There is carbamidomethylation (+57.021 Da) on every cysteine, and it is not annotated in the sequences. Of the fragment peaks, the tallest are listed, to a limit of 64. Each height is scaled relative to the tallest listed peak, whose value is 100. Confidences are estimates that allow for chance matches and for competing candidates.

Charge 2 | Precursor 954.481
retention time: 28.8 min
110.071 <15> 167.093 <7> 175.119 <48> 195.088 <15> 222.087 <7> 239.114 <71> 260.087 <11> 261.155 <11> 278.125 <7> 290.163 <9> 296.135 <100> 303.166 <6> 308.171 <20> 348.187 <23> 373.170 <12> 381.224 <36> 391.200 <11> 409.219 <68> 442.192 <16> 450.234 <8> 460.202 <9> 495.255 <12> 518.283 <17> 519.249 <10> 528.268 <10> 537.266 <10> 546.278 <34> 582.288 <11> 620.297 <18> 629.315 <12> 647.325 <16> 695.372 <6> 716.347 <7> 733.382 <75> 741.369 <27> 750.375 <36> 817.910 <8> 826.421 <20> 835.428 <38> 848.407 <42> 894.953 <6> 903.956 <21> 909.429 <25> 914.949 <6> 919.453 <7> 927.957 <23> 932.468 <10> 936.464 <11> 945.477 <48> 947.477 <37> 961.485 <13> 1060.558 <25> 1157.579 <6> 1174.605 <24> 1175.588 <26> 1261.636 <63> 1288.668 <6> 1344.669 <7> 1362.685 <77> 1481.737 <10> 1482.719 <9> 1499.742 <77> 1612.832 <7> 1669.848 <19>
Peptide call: THGIHTSNIVDLTQTDR
Confidence: 99%
Calculated mass: 1906.9497 Da
Bonds covered: 14 of 16
Species: Equus caballus
Residues whose order the peaks leave open: Q14-D16
Identified fragments: H immonium = 110.071; int HG-CO = 167.093; y1 = 175.119; int HG = 195.088; b2 = 239.114; b3-H2O = 278.125; b3 = 296.135; int HGI = 308.171; a4 = 381.224; b4 = 409.219; a5 = 518.283; y4 = 519.249; b5-H2O = 528.268; b5 = 546.278; y5 = 620.297; b6-H2O = 629.315; b6 = 647.325; b7-H2O = 716.347; y6 = 733.382; y13-H2O++ = 741.369; y13++ = 750.375; y15-H2O++ = 826.421; y15++ = 835.428; b8 = 848.407; y16-H2O++ = 894.953; y16++ = 903.956; p-H2O++ = 945.477; y8 = 947.477; b9 = 961.485; b10 = 1060.558; b11-H2O = 1157.579; y10 = 1174.605; b11 = 1175.588; y11 = 1261.636; b12 = 1288.668; y12-H2O = 1344.669; y12 = 1362.685; y13-H2O = 1481.737; y13-NH3 = 1482.719; y13 = 1499.742; y14 = 1612.832; y15 = 1669.848

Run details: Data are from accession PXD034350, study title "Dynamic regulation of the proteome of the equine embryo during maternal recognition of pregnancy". Organism of origin: Equus caballus. The sample: material: embryo (conceptus). Proteins were digested with trypsin. MS2 spectra: HCD, acquired on Q Exactive HF.